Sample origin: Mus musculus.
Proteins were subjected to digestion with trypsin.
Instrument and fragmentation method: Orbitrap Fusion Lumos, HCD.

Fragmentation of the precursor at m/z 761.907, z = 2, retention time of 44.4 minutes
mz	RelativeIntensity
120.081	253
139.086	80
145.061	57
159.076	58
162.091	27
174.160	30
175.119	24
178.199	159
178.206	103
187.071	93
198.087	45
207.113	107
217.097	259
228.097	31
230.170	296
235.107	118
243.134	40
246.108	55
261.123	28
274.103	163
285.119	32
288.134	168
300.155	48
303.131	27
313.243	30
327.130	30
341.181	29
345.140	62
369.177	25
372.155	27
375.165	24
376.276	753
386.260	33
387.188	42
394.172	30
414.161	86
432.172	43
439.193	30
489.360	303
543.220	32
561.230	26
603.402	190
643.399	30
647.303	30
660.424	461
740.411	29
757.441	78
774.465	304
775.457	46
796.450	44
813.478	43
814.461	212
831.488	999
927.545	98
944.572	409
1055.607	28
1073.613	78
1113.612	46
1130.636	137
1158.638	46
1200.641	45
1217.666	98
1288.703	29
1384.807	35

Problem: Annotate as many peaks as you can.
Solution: 120.081 [imm F], 145.061 [int SG], 159.076 [int SA], 187.071 [int GE], 207.113 [a2], 217.097 [b2-H2O], 228.097 [int SAS-H2O], 230.170 [tag ion], 235.107 [b2], 243.134 [int EL], 246.108 [int SAS], 274.103 [int SGE], 288.134 [b3-H2O], 300.155 [int GEL], 303.131 [int SASG], 345.140 [int ASGE], 375.165 [b4-H2O], 376.276 [y1], 387.188 [int SGEL], 489.360 [y2], 561.230 [b6-H2O], 603.402 [y3], 643.399 [y4-NH3], 660.424 [y4], 757.441 [y5-NH3], 774.465 [y5], 814.461 [y6-NH3], 831.488 [y6], 927.545 [y7-NH3], 944.572 [y7], 1055.607 [y8-H2O], 1073.613 [y8], 1113.612 [y9-NH3], 1130.636 [y9], 1200.641 [y10-NH3], 1217.666 [y10], 1288.703 [y11]

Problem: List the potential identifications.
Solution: FSASGELGNGNIK[TMT6plex], probability 0.99